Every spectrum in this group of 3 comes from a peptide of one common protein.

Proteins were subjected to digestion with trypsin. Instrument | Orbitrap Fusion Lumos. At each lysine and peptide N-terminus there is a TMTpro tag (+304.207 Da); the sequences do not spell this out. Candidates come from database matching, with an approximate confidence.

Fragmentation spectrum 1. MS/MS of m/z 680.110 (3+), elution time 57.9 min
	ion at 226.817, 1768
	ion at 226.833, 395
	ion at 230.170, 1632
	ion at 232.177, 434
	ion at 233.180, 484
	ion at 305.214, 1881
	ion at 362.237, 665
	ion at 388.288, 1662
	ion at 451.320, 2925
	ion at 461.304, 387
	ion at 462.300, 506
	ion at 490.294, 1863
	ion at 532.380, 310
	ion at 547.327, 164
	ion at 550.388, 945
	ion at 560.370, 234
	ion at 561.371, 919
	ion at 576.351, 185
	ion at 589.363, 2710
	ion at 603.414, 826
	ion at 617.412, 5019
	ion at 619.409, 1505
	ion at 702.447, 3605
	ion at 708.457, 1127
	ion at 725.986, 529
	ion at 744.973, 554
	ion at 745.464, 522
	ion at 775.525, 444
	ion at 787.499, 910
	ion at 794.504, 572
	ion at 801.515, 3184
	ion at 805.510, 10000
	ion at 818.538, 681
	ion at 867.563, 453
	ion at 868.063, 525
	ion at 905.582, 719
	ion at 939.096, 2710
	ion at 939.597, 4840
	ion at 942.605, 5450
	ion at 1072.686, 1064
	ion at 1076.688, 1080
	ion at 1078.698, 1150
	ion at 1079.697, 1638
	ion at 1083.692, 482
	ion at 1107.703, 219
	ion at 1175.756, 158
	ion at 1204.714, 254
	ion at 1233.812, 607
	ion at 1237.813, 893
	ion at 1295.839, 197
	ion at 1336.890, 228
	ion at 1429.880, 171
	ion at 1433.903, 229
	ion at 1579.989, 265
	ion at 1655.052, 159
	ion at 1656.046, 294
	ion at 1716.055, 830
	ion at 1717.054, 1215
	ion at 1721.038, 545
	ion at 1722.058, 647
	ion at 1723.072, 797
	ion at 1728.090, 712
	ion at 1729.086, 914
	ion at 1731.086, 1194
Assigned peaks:
* 305.21 = intact tag
* 362.24 = b1
* 451.32 = y1
* 462.30 = a2
* 490.29 = b2
* 532.38 = y2-18
* 550.39 = y2
* 561.37 = a3
* 589.36 = b3
* 617.41 = b6^2+
* 619.41 = y6^2+
* 702.45 = b4
* 708.46 = y4
* 744.97 = b9^2+
* 787.50 = y5-18
* 794.50 = b10^2+
* 801.52 = b5
* 805.51 = y5
* 1233.81 = b6
* 1237.81 = y6
* 1336.89 = y7
Sequences that fit:
#1 GQVLVKPGTVK	0.99

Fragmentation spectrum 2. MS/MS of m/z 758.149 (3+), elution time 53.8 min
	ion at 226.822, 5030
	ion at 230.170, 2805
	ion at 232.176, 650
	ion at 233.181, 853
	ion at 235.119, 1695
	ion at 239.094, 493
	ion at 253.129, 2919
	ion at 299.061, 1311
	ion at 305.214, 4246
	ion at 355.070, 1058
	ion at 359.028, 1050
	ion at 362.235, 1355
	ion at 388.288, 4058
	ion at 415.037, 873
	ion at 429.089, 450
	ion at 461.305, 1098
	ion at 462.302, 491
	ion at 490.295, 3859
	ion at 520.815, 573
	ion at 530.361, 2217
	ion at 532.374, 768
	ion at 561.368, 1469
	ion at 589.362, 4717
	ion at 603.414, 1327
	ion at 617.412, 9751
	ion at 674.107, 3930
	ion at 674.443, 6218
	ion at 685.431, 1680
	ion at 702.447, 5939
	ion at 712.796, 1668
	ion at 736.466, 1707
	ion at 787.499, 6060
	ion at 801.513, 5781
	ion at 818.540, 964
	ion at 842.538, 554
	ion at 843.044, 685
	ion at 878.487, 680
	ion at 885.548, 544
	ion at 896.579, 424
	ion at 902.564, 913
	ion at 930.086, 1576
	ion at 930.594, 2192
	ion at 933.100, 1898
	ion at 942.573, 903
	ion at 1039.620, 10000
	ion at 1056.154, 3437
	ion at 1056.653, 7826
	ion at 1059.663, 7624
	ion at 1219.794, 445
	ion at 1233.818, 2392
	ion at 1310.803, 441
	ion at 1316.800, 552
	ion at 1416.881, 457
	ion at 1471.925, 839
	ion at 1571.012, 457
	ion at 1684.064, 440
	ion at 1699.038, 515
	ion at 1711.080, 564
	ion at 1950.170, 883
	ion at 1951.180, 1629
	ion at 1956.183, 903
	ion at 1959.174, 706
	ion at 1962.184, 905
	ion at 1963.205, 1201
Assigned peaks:
* 235.12 = y2-18
* 253.13 = y2
* 305.21 = intact tag
* 362.24 = b1
* 462.30 = a2
* 490.30 = b2
* 561.37 = a3
* 589.36 = b3
* 617.41 = b6^2+
* 685.43 = y3
* 702.45 = b4
* 736.47 = y8^2+
* 787.50 = int(PGTVK)
* 801.51 = b5
* 842.54 = y10^2+
* 843.04 = y10^2+ isotope
* 885.55 = y5
* 942.57 = y6
* 1039.62 = y7
* 1233.82 = b6
* 1471.93 = y8
* 1684.06 = y10
Sequences that fit:
#1 GQVLVKPGTVKPH	0.99

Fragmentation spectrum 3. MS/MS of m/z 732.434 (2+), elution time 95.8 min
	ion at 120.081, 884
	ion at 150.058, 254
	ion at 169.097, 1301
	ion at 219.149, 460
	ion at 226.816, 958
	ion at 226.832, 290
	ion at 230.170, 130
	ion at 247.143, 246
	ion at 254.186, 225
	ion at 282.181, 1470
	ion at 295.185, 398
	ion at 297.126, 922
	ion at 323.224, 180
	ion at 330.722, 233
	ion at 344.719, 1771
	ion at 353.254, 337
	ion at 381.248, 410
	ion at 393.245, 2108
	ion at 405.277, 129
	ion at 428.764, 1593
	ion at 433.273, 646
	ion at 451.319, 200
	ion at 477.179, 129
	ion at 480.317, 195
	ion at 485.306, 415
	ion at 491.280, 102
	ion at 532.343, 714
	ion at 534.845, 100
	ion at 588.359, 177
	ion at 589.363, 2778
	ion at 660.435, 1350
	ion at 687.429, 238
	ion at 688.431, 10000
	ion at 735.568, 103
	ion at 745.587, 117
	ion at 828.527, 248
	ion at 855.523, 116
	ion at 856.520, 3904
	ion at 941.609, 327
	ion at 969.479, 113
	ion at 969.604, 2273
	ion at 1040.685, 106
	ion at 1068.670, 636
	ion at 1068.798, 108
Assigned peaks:
* 120.08 = imm(F)
* 150.06 = y1
* 169.10 = int(PA)
* 219.15 = int(VF-28)
* 247.14 = int(VF)
* 282.18 = int(PAL)
* 297.13 = y2
* 381.25 = int(VPAL)
* 405.28 = a1
* 433.27 = b1
* 480.32 = int(PALVV)
* 532.34 = b2
* 589.36 = b3
* 660.44 = a4
* 688.43 = b4
* 828.53 = a6
* 856.52 = b6
* 941.61 = a7
* 969.60 = b7
* 1040.69 = a8
* 1068.67 = b8
Sequences that fit:
#1 QVGVPALVVFM	0.99

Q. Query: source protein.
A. Elongation factor Tu (tuf, Q6MJ00).

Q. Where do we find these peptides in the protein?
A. QVGVPALVVFM (125-135), GQVLVKPGTVK (292-302), GQVLVKPGTVKPH (292-304).

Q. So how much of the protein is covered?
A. Out of 396 residues, 24; that is 6%.